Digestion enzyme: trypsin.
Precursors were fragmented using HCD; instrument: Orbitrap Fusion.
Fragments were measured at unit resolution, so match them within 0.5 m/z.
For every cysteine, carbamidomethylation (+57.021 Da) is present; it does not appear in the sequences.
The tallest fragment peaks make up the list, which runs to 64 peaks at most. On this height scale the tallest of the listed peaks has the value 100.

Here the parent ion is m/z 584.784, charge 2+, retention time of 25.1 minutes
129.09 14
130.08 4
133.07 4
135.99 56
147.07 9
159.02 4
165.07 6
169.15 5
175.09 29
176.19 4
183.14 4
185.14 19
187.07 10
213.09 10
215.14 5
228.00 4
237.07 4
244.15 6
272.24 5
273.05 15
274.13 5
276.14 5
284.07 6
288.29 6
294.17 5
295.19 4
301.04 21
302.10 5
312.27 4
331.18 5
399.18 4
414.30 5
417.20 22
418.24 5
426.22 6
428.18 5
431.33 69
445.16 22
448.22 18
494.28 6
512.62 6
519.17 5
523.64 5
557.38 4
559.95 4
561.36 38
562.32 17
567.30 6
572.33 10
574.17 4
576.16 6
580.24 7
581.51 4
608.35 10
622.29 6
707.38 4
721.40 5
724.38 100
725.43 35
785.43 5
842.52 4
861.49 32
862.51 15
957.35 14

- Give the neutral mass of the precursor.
  1167.553 Da, where the mass equals 2 times (m/z − 1.00728).

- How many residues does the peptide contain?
  A total of 9 residues.

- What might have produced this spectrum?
  1. SGYHYICLR	99%

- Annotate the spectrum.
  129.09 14 ?
130.08 4 ?
133.07 4 ?
135.99 56 Y immonium
147.07 9 ?
159.02 4 ?
165.07 6 ?
169.15 5 ?
175.09 29 y1+
176.19 4 ?
183.14 4 ?
185.14 19 ?
187.07 10 ?
213.09 10 ?
215.14 5 ?
228.00 4 ?
237.07 4 ?
244.15 6 ?
272.24 5 ?
273.05 15 ?
274.13 5 ?
276.14 5 ?
284.07 6 ?
288.29 6 y2+
294.17 5 ?
295.19 4 ?
301.04 21 ?
302.10 5 ?
312.27 4 ?
331.18 5 ?
399.18 4 ?
414.30 5 ?
417.20 22 a4+
418.24 5 ?
426.22 6 ?
428.18 5 ?
431.33 69 y6++
445.16 22 b4+
448.22 18 y3+
494.28 6 ?
512.62 6 ?
519.17 5 ?
523.64 5 ?
557.38 4 ?
559.95 4 ?
561.36 38 y4+
562.32 17 y4+ isotope
567.30 6 ?
572.33 10 ?
574.17 4 ?
576.16 6 ?
580.24 7 a5+
581.51 4 ?
608.35 10 b5+
622.29 6 ?
707.38 4 y5-NH3+
721.40 5 b6+
724.38 100 y5+
725.43 35 y5+ isotope
785.43 5 ?
842.52 4 ?
861.49 32 y6+
862.51 15 y6+ isotope
957.35 14 ?

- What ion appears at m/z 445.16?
  m/z 445.16 is assigned as b4+, that is, the first 4 residues (SGYH), charge 1+.

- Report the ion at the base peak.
  m/z 724.38 = y5+; the last 5 residues (YICLR), charge 1+.